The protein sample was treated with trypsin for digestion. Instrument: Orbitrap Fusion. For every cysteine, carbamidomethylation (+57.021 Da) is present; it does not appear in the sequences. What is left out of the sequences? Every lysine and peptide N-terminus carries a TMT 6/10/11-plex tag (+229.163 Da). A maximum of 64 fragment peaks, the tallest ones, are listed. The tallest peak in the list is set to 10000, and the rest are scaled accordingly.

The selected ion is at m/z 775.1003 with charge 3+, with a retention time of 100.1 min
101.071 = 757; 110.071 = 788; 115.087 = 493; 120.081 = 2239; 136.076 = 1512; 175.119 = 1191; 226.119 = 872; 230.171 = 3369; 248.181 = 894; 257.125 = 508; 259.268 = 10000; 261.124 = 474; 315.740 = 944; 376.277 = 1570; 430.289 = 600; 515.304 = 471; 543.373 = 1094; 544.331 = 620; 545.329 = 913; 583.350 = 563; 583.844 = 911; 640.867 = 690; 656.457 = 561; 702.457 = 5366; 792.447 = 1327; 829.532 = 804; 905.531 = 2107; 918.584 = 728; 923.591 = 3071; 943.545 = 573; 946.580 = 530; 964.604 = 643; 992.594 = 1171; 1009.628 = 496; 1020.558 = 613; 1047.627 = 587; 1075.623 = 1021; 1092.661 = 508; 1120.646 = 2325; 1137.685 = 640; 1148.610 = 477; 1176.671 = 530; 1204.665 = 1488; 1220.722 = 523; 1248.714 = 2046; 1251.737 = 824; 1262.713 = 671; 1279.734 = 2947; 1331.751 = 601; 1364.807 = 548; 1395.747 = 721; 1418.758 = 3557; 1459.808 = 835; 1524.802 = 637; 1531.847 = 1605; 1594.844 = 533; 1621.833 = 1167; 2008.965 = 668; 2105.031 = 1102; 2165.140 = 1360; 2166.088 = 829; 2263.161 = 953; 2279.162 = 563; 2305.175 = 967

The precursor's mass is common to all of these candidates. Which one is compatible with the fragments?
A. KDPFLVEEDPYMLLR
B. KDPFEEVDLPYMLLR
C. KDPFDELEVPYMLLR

Choose B, KDPFEEVDLPYMLLR. Looking at matched b and y ions, we get 7 for A, 11 for B and 8 for C.

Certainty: secure, 99%
Identified fragments:
m/z 175.119: y1
m/z 792.447: y6
m/z 905.531: y7
m/z 1020.558: y8
m/z 1621.833: y13
m/z 702.457: b2
m/z 946.580: b4
m/z 1075.623: b5
m/z 1204.665: b6
m/z 1418.758: b8
m/z 1531.847: b9
m/z 515.304: y4-NH3
m/z 918.584: a4
m/z 1047.627: a5
m/z 1176.671: a6
m/z 120.081: Imm-F
m/z 136.076: Imm-Y
m/z 230.171: intact tag